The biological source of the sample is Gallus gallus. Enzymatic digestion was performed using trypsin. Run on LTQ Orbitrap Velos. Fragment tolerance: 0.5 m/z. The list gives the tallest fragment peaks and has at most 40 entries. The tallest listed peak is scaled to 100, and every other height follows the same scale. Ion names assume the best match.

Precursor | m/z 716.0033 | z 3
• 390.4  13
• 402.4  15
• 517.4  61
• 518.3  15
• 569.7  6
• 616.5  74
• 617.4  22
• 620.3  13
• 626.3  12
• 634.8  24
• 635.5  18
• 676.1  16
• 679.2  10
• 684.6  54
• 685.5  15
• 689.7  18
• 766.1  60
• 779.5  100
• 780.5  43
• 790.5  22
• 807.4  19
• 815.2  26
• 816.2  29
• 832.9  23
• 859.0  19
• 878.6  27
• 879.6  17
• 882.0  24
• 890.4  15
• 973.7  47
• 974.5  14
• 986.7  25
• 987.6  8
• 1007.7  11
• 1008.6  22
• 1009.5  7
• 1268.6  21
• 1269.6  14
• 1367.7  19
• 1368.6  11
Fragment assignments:
y6²⁺: 390.4
y3: 402.4
y4: 517.4
y4 isotope: 518.3
y9²⁺: 569.7
y5: 616.5
y5 isotope: 617.4
b6: 620.3
b11²⁺ or y10²⁺: 634.8
b12²⁺: 684.6
b13²⁺: 766.1
y6: 779.5
y6 isotope: 780.5
y13-H2O²⁺: 790.5
y7: 878.6
y16²⁺: 973.7
b17²⁺: 986.7
y8: 1007.7
b9: 1008.6
b9 isotope: 1009.5
b11: 1268.6
b11 isotope: 1269.6
b12: 1367.7
b12 isotope: 1368.6
Hits:
  SIFNSAMQEMEVYVDNIR: 99%
Monoisotopic mass: 2144.9871 Da
Precursor mass error: +0.5 ppm
Share of listed intensity explained: 72%
Cleavages seen: 10 of 17
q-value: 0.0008
Source protein: Zinc finger MYND-type containing 8 (ZMYND8, A0A8V1A2C7)
Location: 364-381
Protein's organism: Gallus gallus
Order taken from the database: S1-I2, F3-A6, M7-E9, N16-I17